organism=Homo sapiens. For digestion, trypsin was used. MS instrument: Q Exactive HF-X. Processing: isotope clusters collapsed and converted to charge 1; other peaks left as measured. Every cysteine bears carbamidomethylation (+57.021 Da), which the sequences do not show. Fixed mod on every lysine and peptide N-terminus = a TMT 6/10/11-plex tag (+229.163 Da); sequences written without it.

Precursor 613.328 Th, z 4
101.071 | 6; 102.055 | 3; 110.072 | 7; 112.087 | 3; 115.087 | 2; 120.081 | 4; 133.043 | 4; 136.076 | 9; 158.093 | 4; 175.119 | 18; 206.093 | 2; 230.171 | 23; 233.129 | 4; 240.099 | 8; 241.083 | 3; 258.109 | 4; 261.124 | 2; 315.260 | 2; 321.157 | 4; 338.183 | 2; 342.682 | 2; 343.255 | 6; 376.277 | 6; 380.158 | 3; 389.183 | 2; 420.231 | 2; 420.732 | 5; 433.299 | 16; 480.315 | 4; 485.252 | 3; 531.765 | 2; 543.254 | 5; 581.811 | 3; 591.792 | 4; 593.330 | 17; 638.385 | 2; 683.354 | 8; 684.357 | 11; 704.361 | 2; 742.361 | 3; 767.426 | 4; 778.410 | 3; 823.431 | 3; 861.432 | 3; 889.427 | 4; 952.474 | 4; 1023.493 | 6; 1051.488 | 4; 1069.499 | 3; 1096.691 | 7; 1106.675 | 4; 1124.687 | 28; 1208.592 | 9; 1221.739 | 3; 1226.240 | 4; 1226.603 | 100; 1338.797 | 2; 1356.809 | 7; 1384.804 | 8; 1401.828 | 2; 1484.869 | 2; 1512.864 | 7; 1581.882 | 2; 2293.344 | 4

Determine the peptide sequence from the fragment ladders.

Precursor m/z 613.328, charge 4+, neutral mass 2449.283 Da.

From a start of water plus a proton (19.018), the y ions read from the C-terminal end:
y1 376.277: +357.259 = K(+229.16)
y2 433.299: +57.022 = G
y3 593.330: +160.031 = C(+57.02)
y5 778.410: +185.080 = a mass that would fit A + N, or G + Q
From the last y ion to the whole peptide (MH+): 1671.88 = a gap of unknown composition

b ions, from the N-terminus, starting at a proton (1.007):
b1 343.255: +342.248 = L/I with the terminal +229.16
b2 480.315: +137.060 = H
b4 638.385: +158.070 = a mass that would fit A + S, or G + T
b5 767.426: +129.041 = E
b6 1124.687: +357.261 = K(+229.16)
b7 1221.739: +97.052 = P
b8 1384.804: +163.065 = Y
b9 1512.864: +128.060 = Q

Joining the ladders at b 1512.864 and y 778.410: 160.02 = C(+57.02)

Putting the steps together: LH(158.070 Da)EKPYQC(185.080 Da)CGK. This is not a full sequence. L stands for leucine or isoleucine, which have the same mass.

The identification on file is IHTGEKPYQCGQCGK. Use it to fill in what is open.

- TG: calculated 158.069, observed 158.070
- GQ: calculated 185.080, observed 185.080
Its calculated mass is 2449.281 Da, and the precursor gives 2449.283.

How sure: 90%
Lower-ranked matches: IHTGEKPYQCNACGK (confidence 10%)
Fragment ions for the first candidate:
  376.277 y1
  433.299 y2
  593.330 y3
  778.410 y5
  343.255 b1
  480.315 b2
  638.385 b4
  767.426 b5
  1124.687 b6
  1221.739 b7
  1384.804 b8
  1512.864 b9
  704.361 y4-NH3
  1106.675 b6-H2O
  315.260 a1
  1096.691 a6
  1356.809 a8
  1484.869 a9
  389.183 internal-PYQ
  101.071 imm(Q)
  102.055 imm(E)
  110.072 imm(H)
  133.043 imm(C(cam))
  136.076 imm(Y)
  230.171 whole tag